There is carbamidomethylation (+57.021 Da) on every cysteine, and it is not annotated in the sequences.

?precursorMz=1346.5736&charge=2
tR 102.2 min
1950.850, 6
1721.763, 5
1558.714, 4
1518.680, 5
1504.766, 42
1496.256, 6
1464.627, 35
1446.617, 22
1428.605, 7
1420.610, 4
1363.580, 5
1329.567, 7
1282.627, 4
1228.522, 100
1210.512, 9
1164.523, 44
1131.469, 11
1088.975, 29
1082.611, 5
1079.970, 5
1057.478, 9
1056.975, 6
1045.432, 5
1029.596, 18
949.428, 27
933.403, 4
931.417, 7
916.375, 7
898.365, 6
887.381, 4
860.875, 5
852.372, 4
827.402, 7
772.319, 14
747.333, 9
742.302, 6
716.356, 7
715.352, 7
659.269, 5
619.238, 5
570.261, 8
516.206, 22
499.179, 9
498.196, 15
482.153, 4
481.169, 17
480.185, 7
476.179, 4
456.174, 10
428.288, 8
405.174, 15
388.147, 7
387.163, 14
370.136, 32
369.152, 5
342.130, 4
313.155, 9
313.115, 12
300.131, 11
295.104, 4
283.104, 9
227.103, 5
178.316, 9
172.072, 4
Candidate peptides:
- ESNGQPEN[Deamidated]NYKTTPPM[Oxidation]LDSDGSFF [about even, 45%]
- ESNGQPENN[Deamidated]YKTTPPM[Oxidation]LDSDGSFF [about even, 40%]
Source protein: Immunoglobulin heavy constant gamma 2 (IGHG2, P01859)
Neutral mass: 2691.133 Da
Annotation under the best match:
172.072 → NG internal
227.103 → PE internal
300.131 → NGQ internal
313.115 → b3-H2O
313.155 → y2
342.130 → PEN[Deamidated] internal
370.136 → b4-H2O
387.163 → SNGQ internal
388.147 → b4
456.174 → PEN[Deamidated]N internal
498.196 → b5-H2O
499.179 → b5-NH3
516.206 → b5
570.261 → PPM[Oxidation]LD internal
619.238 → PEN[Deamidated]NY internal
659.269 → y6
742.302 → b7
747.333 → PEN[Deamidated]NYK internal
887.381 → y8
1056.975 → y19-CH4SO++
1057.478 → y19-CH4SO++ isotope
1079.970 → y19-H2O++
1088.975 → y19++
1131.469 → y10
1164.523 → y11-CH4SO
1210.512 → y11-H2O
1228.522 → y11
1329.567 → y12
1363.580 → b12
1446.617 → b13-H2O
1464.627 → b13
1558.714 → y14
1721.763 → y15
1950.850 → y17

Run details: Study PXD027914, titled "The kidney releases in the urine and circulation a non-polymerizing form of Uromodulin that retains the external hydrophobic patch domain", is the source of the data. Organism(s): Homo sapiens. Recorded for this sample: method: Orbitrap Fusion Lumos, chymotrypsin digest, EThcD. Protease for the digest: chymotrypsin. Fragmentation = HCD.